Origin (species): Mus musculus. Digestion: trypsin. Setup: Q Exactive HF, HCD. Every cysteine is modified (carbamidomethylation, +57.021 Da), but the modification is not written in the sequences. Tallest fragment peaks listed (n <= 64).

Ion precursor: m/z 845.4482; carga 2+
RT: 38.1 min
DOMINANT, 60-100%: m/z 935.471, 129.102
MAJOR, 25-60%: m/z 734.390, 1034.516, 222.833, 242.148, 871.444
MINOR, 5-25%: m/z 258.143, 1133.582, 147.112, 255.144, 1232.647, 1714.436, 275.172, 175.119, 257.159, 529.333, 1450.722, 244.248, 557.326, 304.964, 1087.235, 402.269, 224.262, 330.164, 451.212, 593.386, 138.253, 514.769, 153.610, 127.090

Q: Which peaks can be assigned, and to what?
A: [(147.112, "y(1) +K"), (275.172, "y(2) +Q"), (734.390, "y(7)"), (871.444, "y(8) +H"), (1034.516, "y(9) +Y"), (1133.582, "y(10) +V"), (1232.647, "y(11) +V"), (557.326, "b(5)"), (129.102, "y(1)-H2O"), (257.159, "y(2)-H2O"), (258.143, "y(2)-NH3"), (529.333, "a(5)"), (330.164, "internal TEV")]

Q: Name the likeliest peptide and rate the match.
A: KTEVVVYHGMSALQK
Probability: 0.99
Close rivals: -